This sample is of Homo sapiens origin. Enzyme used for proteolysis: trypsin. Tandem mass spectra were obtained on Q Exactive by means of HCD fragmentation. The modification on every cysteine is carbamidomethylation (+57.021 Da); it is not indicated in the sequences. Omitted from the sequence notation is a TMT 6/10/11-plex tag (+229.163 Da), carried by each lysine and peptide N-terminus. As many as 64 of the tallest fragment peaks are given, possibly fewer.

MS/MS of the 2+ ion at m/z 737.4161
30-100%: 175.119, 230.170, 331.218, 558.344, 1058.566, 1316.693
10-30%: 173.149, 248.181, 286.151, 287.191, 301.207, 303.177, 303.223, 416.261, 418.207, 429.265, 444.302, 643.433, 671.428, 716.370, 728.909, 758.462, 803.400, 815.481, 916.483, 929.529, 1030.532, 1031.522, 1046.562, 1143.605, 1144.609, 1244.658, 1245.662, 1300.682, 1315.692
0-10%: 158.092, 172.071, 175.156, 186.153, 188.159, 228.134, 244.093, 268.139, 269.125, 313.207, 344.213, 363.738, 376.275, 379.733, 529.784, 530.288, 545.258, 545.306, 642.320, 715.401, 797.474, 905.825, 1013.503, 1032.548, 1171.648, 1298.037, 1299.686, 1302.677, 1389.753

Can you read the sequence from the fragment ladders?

Precursor at m/z 737.4161 and 2+, hence neutral mass 1472.818 Da.

Start at 19.018 (water plus a proton) and follow the y series from the C-terminus:
y1 175.119: +156.101 = R
y2 303.177: +128.058 = Q
y3 416.261: +113.084 = L/I
y4 545.306: +129.045 = E
y6 716.370: +171.064 = a gap, perhaps G + N
y7 803.400: +87.030 = S
y8 916.483: +113.083 = L/I
y9 1030.532: +114.049 = N
y10 1143.605: +113.073 = L/I
Gap from the last y ion to MH+: 330.22 = T with the terminal +229.16

The b ions, taken from the N-terminus, build up from a proton (1.007):
b1 331.218: +330.211 = T with the terminal +229.16
b2 444.302: +113.084 = L/I
b3 558.344: +114.042 = N
b4 671.428: +113.084 = L/I
b5 758.462: +87.034 = S
b6 815.481: +57.019 = G
b7 929.529: +114.048 = N
b8 1058.566: +129.037 = E
b9 1171.648: +113.082 = L/I
Difference between MH+ less water and the last b ion: 284.17 = a gap, perhaps Q + R

Peptide: TLNISGNEIQR | calculated mass: 1472.815 Da. Note that the steps do not separate L from I.

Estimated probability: 0.99
Interpreted peaks:
ion	m/z
y1-NH3+	158.092
int(GN)	172.071
y1+	175.119
int(LN)	228.134
intact tag	230.170
int(NE)	244.093
y2-NH3+	286.151
y2+	303.177
a1+	303.223
b1+	331.218
y3+	416.261
b2+	444.302
y4+	545.306
b3+	558.344
y5-NH3+	642.320
a4+	643.433
b4+	671.428
y6+	716.370
b5+	758.462
b6-H2O+	797.474
y7+	803.400
b6+	815.481
y8+	916.483
b7+	929.529
y9-NH3+	1013.503
y9+	1030.532
b8+	1058.566
y10+	1143.605
y10+ iso1	1144.609
b9+	1171.648